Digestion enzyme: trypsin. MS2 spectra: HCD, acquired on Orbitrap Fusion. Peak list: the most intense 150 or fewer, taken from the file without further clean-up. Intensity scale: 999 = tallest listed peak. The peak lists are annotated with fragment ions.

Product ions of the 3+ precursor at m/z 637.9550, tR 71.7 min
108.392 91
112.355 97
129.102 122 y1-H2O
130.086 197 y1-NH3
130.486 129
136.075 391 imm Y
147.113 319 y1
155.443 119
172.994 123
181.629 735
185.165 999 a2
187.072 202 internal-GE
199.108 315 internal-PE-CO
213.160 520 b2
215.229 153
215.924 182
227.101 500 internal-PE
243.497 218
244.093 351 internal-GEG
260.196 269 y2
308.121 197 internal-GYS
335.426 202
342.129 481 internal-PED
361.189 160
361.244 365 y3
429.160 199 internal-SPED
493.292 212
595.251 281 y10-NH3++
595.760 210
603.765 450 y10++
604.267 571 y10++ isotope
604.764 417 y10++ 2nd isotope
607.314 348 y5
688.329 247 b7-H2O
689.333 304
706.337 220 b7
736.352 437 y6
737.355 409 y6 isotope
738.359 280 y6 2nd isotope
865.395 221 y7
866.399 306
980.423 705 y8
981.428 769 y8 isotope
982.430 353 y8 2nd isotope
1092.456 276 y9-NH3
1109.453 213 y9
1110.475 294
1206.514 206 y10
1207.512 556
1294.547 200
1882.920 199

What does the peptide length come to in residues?
A total of 17 residues.

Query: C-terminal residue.
K = lysine.

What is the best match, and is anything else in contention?
VLGEGYSPEDEEDMTIK - 99%

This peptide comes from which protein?
110 kDa U5 small nuclear ribonucleoprotein component CLO (CLO, Q9LNC5), residues 523 to 539 (not unique: other genes encoding it, 7).

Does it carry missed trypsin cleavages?
No, none.

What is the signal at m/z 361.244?
The ion at m/z 361.244 is y3, corresponding to the last 3 residues (TIK), charge 1+.

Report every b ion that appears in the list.
b2 and b7.